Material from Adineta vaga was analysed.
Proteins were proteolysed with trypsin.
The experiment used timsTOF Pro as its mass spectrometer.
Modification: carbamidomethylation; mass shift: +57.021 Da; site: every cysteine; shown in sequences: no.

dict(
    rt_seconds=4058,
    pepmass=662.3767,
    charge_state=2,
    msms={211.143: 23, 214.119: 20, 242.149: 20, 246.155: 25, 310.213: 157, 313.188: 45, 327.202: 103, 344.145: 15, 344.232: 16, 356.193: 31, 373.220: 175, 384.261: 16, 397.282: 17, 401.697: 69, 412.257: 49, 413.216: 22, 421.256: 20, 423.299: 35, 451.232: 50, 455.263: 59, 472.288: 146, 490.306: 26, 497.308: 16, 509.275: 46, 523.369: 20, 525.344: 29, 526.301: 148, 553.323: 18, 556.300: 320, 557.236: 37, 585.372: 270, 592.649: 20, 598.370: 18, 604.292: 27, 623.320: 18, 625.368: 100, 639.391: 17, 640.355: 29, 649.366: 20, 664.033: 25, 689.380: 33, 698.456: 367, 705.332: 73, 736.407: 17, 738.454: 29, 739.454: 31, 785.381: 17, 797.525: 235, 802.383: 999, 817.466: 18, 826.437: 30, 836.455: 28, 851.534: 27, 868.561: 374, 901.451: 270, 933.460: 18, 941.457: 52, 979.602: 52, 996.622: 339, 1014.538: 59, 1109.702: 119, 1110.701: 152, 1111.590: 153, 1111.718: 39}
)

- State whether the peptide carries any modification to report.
  No modification to report.

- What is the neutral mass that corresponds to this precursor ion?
  Taking the proton mass 1.00728 off the m/z and then multiplying by 2 gives 1322.739 Da.

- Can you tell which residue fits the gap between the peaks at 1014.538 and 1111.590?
  Gap of 97.052 observed, consistent with residue mass 97.053 for proline (P).

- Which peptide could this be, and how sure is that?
  LVPIVPTGWDAR
Confidence in the match: 0.99

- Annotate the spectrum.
  246.155 -> y2; 604.292 -> y5; 705.332 -> y6; 802.383 -> y7; 401.697 -> y7++; 901.451 -> y8; 451.232 -> y8++; 1014.538 -> y9; 1111.590 -> y10; 556.300 -> y10++; 310.213 -> b3; 423.299 -> b4; 557.236 -> int PTGWD

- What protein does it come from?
  Uncharacterized protein (EDS130_LOCUS12377, A0A814DDX3, Adineta ricciae), residues 290 to 301 (other genes whose proteins hold it: 3).